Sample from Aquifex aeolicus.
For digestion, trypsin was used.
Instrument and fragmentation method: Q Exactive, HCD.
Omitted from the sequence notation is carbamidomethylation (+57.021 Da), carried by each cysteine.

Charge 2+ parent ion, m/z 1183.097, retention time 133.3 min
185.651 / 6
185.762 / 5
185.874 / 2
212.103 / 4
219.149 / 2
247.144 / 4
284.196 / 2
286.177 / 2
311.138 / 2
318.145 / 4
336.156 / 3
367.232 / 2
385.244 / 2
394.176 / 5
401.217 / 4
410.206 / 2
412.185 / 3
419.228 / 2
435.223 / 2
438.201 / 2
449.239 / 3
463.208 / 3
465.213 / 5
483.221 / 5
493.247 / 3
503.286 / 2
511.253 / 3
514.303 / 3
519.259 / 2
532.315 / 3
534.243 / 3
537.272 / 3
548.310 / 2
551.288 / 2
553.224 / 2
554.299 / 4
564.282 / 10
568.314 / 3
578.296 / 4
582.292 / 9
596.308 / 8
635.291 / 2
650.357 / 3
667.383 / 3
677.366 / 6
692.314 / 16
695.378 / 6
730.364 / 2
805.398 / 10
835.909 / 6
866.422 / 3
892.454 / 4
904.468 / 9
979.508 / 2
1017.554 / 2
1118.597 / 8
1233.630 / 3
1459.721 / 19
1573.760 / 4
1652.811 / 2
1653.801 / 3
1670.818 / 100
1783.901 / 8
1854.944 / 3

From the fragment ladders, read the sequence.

The precursor is at m/z 1183.097, its charge is 2+, and its neutral mass is 2364.179 Da.

y-ion series, C-terminus onward, starting at 19.018 (water plus a proton):
y(n) 463.208: +444.190 = unidentified residues
y(n) 534.243: +71.035 = A
y(n) 635.291: +101.048 = T
y(n) 692.314: +57.023 = G
y(n) 805.398: +113.084 = L/I
y(n) 904.468: +99.070 = V
y(n) 1017.554: +113.086 = L/I
y(n) 1118.597: +101.043 = T
y(n) 1233.630: +115.033 = D
y(n) 1459.721: +226.091 = possibly E + P
y(n) 1573.760: +114.039 = N
y(n) 1670.818: +97.058 = P
y(n) 1783.901: +113.083 = L/I
y(n) 1854.944: +71.043 = A
Between the last y ion and the whole peptide (MH+): 510.24 = unidentified residues

The b-ion series, read from the N-terminus, with a start of 1.007 (one proton):
b2 247.144: +246.137 = possibly F + V
b3 410.206: +163.062 = Y
b4 511.253: +101.047 = T
b5 582.292: +71.039 = A
b6 695.378: +113.086 = L/I

Result: {246.137}YTALPN{226.091}DTLVLGTA{444.190}, incomplete where a mass is shown. Read L as L or I.

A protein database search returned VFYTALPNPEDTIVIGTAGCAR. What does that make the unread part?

VF weighs 246.137, for the gap of 246.137.
PE weighs 226.095, for the gap of 226.091.
GC[Carbamidomethyl]AR weighs 444.190, for the gap of 444.190.
Calculated mass 2364.178 Da; observed 2364.179 Da.

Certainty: confident, 99%
Peak identities: internal-PN 212.103; a2 219.149; b2 247.144; internal-TAL 286.177; internal-FY 311.138; internal-YTA-H2O 318.145; internal-YTA 336.156; internal-FYT-H2O 394.176; b3 410.206; internal-FYT 412.185; internal-PNPE 438.201; internal-YTAL 449.239; y4 463.208; internal-FYTA 483.221; b4-H2O 493.247; b4 511.253; y5 534.243; y11-NH3++ 551.288; internal-PNPED 553.224; a5 554.299; b5-H2O 564.282; b5 582.292; y6 635.291; a6 667.383; b6-H2O 677.366; y7 692.314; b6 695.378; y14++ 730.364; y8 805.398; y16++ 835.909; y17++ 892.454; y9 904.468; y10 1017.554; y11 1118.597; y12 1233.630; y14 1459.721; y15 1573.760; y16-H2O 1652.811; y16-NH3 1653.801; y16 1670.818; y17 1783.901; y18 1854.944